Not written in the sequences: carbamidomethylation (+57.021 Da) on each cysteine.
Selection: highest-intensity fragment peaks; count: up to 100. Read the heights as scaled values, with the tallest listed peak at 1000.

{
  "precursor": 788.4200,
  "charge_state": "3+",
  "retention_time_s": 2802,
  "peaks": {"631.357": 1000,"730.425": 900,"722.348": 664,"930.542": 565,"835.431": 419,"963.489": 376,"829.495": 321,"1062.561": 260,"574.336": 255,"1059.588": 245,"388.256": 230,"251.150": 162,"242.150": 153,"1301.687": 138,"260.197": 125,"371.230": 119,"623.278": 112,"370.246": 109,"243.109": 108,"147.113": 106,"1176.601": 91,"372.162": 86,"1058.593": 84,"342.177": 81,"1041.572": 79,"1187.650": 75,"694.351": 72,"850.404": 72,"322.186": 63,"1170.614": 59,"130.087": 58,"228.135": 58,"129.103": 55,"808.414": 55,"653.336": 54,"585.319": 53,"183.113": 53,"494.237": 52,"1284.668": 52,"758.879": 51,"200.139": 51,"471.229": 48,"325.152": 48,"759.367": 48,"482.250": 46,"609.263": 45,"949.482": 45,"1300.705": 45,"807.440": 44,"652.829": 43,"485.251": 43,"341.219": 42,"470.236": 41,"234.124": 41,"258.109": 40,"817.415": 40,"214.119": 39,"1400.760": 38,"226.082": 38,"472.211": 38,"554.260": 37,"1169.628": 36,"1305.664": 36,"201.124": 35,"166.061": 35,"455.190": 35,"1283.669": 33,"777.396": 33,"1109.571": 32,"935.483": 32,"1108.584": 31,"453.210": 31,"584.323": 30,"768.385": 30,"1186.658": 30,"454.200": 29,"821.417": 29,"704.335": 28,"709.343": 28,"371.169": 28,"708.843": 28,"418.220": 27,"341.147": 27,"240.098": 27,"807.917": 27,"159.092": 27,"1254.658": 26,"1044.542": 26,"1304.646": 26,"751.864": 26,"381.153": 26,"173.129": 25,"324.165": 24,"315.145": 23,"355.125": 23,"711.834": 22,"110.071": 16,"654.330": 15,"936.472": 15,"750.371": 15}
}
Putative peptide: IHAGDEVIQVNQQ(deam)TVVGWQLK, very likely
Elemental formula: C105H167N29O33 | Theoretical neutral mass: 2362.2281 Da | Matched intensity: 86% | Bonds covered: 18 of 20 | Measured neutral mass: 2362.238 Da | Order not shown by the fragments: I1-H2, G4-D5
Peaks accounted for:
- 631.357: y5
- 730.425: y6
- 722.348: b7
- 930.542: y8
- 835.431: b8
- 963.489: b9
- 829.495: y7
- 1062.561: b10
- 574.336: y4
- 1059.588: y9
- 388.256: y3
- 251.150: b2
- 242.150: internal IQ
- 1301.687: y11
- 260.197: y2
- 371.230: y3-NH3
- 623.278: b6
- 370.246: y3-H2O
- 243.109: internal NQ
- 147.113: y1
- 1176.601: b11
- 342.177: internal QVN
- 1041.572: y9-H2O
- 1187.650: y10
- 694.351: a7
- 322.186: b3
- 1170.614: y10-NH3
- 130.087: y1-NH3
- 228.135: internal QV
- 129.103: y1-H2O
- 808.414: b15-H2O²⁺
- 653.336: b12²⁺ isotope
- 585.319: y10-H2O²⁺
- 183.113: internal TV-H2O
- 494.237: b5
- 1284.668: y11-NH3
- 758.879: b14-H2O²⁺
- 200.139: internal QV-CO
- 759.367: b14-NH3²⁺
- 482.250: b9²⁺
- 807.440: a8
- 652.829: b12²⁺
- 485.251: internal GWQL
- 341.219: internal VIQ
- 470.236: internal QVNQ
- 258.109: internal QQ(deam)
- 817.415: b15²⁺
- 214.119: internal VN
- 1400.760: y12
- 1169.628: y10-H2O
- 201.124: internal TV
- 1283.669: y11-H2O
- 704.335: b7-H2O
- 709.343: b13-NH3²⁺ isotope
- 708.843: b13-NH3²⁺
- 418.220: b8²⁺
- 159.092: imm. W
- 1044.542: b10-H2O
- 381.153: internal HAGD
- 173.129: internal TV-CO
- 315.145: internal WQ
- 110.071: imm. H

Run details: Sampled organism(s): Homo sapiens. Proteins were digested with trypsin. Fragmentation method: HCD.